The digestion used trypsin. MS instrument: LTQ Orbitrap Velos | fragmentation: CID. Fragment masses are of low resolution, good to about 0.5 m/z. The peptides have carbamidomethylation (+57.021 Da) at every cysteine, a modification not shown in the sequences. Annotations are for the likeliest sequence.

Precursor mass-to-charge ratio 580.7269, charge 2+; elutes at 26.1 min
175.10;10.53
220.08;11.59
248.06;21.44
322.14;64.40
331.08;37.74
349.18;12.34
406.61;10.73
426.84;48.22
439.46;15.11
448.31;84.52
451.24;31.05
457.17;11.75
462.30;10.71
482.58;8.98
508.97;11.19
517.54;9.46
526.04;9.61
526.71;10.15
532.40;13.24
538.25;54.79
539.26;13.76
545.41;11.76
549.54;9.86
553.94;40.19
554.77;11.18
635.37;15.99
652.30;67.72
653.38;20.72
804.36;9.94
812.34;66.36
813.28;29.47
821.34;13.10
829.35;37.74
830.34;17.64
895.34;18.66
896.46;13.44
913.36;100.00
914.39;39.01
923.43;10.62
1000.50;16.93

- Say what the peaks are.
  175.10 y1, 220.08 a2, 248.06 b2, 322.14 y2, 331.08 b3-18, 349.18 b3, 406.61 y6^2, 451.24 y3, 457.17 y7^2, 538.25 y4, 539.26 y4 M+1, 635.37 y5-17, 652.30 y5, 653.38 y5 M+1, 812.34 y6, 813.28 y6 M+1, 821.34 b7-18, 895.34 y7-18, 896.46 y7-18 M+1, 913.36 y7, 914.39 y7 M+1, 1000.50 y8

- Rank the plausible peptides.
  CSTCNSEFR - 99%

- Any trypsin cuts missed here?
  None.

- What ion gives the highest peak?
  It is y7 at m/z 913.36: the last 7 residues (TCNSEFR), charge 1+.